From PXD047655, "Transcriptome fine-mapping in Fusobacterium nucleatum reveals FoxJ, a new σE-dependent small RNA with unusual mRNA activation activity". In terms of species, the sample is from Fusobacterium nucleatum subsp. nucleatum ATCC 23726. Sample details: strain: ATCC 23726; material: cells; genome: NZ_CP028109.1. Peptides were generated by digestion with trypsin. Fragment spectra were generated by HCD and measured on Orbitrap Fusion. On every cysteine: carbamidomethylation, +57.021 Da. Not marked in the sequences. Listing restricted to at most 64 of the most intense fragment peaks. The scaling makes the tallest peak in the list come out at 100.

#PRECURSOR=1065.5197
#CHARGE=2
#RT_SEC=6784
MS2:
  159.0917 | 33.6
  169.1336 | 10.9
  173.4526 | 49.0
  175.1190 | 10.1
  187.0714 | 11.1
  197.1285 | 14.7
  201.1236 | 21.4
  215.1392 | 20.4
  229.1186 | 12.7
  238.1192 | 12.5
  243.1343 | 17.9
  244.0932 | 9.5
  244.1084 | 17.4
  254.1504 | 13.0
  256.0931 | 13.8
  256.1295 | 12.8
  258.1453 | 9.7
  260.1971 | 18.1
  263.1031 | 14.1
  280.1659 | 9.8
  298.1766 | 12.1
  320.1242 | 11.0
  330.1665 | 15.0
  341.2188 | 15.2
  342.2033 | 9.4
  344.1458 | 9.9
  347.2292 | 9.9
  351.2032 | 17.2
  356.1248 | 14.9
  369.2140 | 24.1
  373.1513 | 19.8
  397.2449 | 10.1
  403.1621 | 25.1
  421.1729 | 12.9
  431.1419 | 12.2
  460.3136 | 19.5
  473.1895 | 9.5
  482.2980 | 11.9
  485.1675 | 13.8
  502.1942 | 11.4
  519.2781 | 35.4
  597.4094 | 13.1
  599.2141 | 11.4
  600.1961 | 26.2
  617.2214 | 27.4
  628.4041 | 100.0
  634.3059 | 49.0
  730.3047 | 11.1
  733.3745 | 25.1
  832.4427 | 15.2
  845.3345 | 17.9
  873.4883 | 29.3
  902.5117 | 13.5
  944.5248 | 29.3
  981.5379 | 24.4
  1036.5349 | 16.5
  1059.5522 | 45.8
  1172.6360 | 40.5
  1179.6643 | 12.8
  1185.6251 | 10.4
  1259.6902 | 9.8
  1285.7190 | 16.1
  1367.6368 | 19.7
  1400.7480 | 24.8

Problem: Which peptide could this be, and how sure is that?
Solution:
* WGEEDIDIIDAGGMPASIIK (prob. 0.90)

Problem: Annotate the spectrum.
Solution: y6 (628.40); y11 (1059.55); y12 (1172.64); imm. W (159.09); y9 (873.49); y10 (944.52); b5 (617.22); y14 (1400.75); int(PASI) (369.21); b3 (373.15); y4 (460.31); y2 (260.20); b7 (845.33); b2 (244.11); y13 (1285.72); int(PAS) (256.13); int(PAS-H2O) (238.12); int(GEED) (431.14); int(PASII) (482.30); b4 (502.19); b5-H2O (599.21); b6 (730.30); int(DID) (344.15); int(DAG) (244.09); int(EDID) (473.19); int(IDI) (342.20)

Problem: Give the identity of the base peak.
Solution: At m/z 628.4041 the ion is y6, which denotes the last 6 residues (PASIIK), charge 1+.

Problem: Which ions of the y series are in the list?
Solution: y2, y4, y6, y9, y10, y11, y12, y13 and y14.